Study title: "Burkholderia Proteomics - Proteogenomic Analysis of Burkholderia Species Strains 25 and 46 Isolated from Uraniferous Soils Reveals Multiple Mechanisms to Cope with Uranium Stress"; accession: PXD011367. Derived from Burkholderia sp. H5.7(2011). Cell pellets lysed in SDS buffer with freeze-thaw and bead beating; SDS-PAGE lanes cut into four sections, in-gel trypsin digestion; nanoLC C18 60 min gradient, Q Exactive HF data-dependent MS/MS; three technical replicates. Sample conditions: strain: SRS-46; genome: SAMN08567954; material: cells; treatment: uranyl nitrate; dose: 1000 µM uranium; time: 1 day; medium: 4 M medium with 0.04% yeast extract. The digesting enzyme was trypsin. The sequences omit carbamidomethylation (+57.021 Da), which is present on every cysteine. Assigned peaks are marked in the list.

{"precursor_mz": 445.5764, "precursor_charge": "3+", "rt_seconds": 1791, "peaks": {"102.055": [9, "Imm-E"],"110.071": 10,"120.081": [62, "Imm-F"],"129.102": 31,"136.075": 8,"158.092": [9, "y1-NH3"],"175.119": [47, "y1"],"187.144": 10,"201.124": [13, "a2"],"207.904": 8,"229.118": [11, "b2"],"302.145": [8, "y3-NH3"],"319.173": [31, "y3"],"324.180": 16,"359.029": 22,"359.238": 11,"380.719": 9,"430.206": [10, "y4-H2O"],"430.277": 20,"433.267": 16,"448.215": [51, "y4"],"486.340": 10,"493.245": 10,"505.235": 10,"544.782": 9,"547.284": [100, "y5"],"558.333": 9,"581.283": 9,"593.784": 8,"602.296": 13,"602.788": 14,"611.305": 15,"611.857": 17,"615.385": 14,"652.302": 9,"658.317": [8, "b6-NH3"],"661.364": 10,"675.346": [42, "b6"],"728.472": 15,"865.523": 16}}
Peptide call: LDKGNFIVESGR - confident, 99%
Modified residues: none; Explained intensity: 53%; Cleavages seen: 6 of 11; Stretches of unproven order: L1-D2, K3-F6, S10-G11